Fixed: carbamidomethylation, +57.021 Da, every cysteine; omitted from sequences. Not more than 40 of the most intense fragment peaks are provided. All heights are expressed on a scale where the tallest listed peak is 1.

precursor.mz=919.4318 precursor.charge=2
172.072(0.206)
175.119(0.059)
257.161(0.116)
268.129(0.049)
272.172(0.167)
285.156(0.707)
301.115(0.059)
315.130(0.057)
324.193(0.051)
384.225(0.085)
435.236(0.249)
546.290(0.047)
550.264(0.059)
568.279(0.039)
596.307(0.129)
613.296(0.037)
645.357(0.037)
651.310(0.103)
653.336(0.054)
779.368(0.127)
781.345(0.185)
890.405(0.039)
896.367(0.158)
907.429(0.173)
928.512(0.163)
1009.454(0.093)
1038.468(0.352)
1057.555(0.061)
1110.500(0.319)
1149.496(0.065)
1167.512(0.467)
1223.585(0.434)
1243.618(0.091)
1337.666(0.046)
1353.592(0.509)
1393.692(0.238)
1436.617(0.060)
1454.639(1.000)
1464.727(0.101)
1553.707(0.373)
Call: NGLVTWEMQQTDYPR
Conf.: 0.99
Alternatives: none
Modifications: none | Molecular formula: C80H120N22O26S | Calculated monoisotopic mass: 1836.8465 Da | Precursor error: +1.4 ppm | Share of listed intensity explained: 68% | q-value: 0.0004
Peak labels: y1 at 175.119 | y2 at 272.172 | y3 at 435.236 | y4 at 550.264 | y5 at 651.310 | y6 at 779.368 | y7 at 907.429 | y8 at 1038.468 | y9 at 1167.512 | y10 at 1353.592 | y11 at 1454.639 | y12 at 1553.707 | b2 at 172.072 | b3 at 285.156 | b4 at 384.225 | y7-NH3 at 890.405 | y9-H2O at 1149.496 | y11-H2O at 1436.617 | b3-NH3 at 268.129 | b6-H2O at 653.336 | a3 at 257.161

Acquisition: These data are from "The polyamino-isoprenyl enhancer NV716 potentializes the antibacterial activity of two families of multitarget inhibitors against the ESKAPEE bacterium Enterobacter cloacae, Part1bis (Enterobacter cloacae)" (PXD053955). Species sampled: Enterobacter cloacae. Sample details: strain: ATCC 23355; material: cell lysate; extract: streptavidin enrichment of click-labelled proteins. Protease used: trypsin. MS used: Q Exactive Plus. Peaks come from MaxQuant's processed lists, in which most multiply charged fragments are given as 1+.